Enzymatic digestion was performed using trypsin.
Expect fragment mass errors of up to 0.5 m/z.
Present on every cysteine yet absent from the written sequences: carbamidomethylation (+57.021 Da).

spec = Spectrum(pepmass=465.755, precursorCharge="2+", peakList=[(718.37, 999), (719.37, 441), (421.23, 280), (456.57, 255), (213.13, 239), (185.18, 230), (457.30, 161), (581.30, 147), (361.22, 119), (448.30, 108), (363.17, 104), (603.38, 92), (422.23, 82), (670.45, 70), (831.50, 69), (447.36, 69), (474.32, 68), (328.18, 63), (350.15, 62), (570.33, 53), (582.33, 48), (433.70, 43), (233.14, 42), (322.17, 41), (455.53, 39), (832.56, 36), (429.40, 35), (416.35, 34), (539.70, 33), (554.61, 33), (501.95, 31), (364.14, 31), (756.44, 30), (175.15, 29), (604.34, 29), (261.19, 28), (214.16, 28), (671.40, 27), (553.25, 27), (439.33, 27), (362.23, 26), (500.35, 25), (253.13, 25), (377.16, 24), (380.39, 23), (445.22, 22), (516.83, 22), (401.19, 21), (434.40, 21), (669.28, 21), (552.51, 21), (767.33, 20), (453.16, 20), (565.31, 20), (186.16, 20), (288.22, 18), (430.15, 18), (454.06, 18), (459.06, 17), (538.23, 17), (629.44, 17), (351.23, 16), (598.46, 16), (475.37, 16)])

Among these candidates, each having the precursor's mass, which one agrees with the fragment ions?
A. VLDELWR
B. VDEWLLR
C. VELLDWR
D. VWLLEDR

Answer: A
Number of matched b and y ions: 12 for A, 6 for B, 8 for C and 4 for D.

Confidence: high, 99%
Marked peaks:
| m/z | ion |
|---|---|
| 175.15 | y1 |
| 361.22 | y2 |
| 474.32 | y3 |
| 603.38 | y4 |
| 718.37 | y5 |
| 831.50 | y6 |
| 213.13 | b2 |
| 328.18 | b3 |
| 570.33 | b5 |
| 756.44 | b6 |
| 439.33 | b4-H2O |
| 185.18 | a2 |
| 456.57 | parent-H2O++ |
| 362.23 | y2 isotope |
| 475.37 | y3 isotope |
| 604.34 | y4 isotope |
| 719.37 | y5 isotope |
| 832.56 | y6 isotope |